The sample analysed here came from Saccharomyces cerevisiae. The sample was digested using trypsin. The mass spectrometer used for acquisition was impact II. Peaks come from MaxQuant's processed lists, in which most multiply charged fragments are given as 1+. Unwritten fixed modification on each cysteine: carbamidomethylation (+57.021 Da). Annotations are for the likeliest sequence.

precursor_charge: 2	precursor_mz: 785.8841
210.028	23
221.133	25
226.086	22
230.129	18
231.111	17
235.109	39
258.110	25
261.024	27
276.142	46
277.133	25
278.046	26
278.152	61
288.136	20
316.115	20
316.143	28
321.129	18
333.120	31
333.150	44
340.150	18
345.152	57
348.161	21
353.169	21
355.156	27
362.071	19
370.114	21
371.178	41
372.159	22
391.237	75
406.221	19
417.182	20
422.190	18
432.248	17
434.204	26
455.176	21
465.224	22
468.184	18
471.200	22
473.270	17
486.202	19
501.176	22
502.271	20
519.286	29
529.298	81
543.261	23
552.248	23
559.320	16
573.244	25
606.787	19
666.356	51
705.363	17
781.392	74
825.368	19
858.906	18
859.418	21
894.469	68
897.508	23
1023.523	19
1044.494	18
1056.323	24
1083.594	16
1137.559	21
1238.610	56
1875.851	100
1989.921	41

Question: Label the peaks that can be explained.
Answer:
mz,ion
278.152,y2 +MK
391.237,y3 +L
519.286,y4 +Q
666.356,y5 +F
781.392,y6 +D
894.469,y7 +L
1023.523,y8 +E
1137.559,y9 +N
1238.610,y10 +T
333.150,b3 +GQF
434.204,b4 +T
502.271,y4-NH3
417.182,b4-NH3

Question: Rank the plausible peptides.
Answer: GQFTNELDFQLMK
Probability: 99%

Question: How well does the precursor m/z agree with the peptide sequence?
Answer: Calculated m/z: 785.8821; error: +2.5 ppm.